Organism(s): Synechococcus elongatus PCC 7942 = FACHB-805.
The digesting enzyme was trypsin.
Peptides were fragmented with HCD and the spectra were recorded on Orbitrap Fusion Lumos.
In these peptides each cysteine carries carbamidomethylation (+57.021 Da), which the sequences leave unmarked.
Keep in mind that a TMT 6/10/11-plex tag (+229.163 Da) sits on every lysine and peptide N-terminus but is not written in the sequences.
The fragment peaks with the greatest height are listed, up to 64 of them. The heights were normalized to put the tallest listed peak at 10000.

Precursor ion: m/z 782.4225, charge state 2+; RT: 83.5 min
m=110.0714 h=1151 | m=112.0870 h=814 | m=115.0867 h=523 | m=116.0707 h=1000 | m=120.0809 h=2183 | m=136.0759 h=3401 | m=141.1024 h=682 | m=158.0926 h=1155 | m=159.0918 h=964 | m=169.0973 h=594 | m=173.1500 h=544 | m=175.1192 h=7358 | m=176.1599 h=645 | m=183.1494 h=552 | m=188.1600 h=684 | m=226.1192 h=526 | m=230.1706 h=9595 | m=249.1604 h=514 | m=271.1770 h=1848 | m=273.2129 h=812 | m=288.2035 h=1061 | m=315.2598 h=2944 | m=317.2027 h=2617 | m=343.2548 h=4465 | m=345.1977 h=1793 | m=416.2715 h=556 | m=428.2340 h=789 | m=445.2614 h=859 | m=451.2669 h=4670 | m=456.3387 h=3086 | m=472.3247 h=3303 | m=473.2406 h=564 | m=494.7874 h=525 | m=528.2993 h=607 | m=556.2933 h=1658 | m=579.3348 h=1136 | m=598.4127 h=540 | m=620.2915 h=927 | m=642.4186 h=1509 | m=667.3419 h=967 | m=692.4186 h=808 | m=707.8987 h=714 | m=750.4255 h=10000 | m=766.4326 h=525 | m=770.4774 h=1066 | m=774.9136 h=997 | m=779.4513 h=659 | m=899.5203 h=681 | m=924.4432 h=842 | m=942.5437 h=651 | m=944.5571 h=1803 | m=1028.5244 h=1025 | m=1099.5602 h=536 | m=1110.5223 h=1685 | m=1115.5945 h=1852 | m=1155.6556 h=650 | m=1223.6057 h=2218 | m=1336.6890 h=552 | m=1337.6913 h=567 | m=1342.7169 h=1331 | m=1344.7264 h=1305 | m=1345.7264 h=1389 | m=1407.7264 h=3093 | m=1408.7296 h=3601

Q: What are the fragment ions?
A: y1 (175.1192), y2 (288.2035), y4 (472.3247), y8 (944.5571), b1 (345.1977), b3 (620.2915), y1-17 (158.0926), y2-17 (271.1770), y9-17^2 (528.2993), y10-64 (1155.6556), b2-64 (428.2340), b3-64 (556.2933), b5-64 (766.4326), b7-64 (1028.5244), b8-64 (1099.5602), a1 (317.2027), parent-64^2 (750.4255), internal-PLFD (473.2406), immonium R-17 (112.0870), immonium F (120.0809), cleaved tag (230.1706)

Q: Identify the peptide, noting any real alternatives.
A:
* DM[+15.9949]QPLFDAILR, 0.99

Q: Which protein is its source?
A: Large ribosomal subunit assembly factor BipA (bipA, Q31N14), residues 182 to 192 (not unique: other genes encoding it, 1).